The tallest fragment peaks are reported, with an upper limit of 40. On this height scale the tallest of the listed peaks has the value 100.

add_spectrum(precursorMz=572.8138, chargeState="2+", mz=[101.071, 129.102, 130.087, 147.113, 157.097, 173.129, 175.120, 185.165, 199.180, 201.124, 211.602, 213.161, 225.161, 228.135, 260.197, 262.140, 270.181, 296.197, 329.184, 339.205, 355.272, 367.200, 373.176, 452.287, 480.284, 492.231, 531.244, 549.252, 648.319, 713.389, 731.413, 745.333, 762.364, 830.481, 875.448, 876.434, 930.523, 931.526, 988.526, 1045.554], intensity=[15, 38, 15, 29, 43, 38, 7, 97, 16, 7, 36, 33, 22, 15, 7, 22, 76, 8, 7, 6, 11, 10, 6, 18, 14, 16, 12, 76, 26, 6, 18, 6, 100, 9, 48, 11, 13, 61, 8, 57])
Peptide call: VGLLNVGTEDK, probability 99%
Modified residues: none
Formula: C49H85N13O18
Theoretical neutral mass: 1143.6136 Da
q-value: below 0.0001
Protein: Phosphate acyltransferase (plsX, P71018)
Taxon: Bacillus subtilis
Fragment assignments: 762.364 (y7), 549.252 (y5), 270.181 (b3), 1045.554 (y10), 875.448 (y8), 157.097 (b2), 129.102 (a2), 147.113 (y1), 648.319 (y6), 262.140 (y2), 492.231 (y4), 130.087 (y1-NH3), 228.135 (int LN), 480.284 (b5-NH3), 531.244 (y5-H2O), 988.526 (y9), 745.333 (y7-NH3), 373.176 (y3-H2O)

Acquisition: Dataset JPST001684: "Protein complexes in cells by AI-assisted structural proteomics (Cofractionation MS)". The analysed material came from Bacillus subtilis subsp. subtilis str. 168. Conditions of this sample: strain: 168. Enzymatic digestion was performed using trypsin. MS/MS acquired on Q Exactive.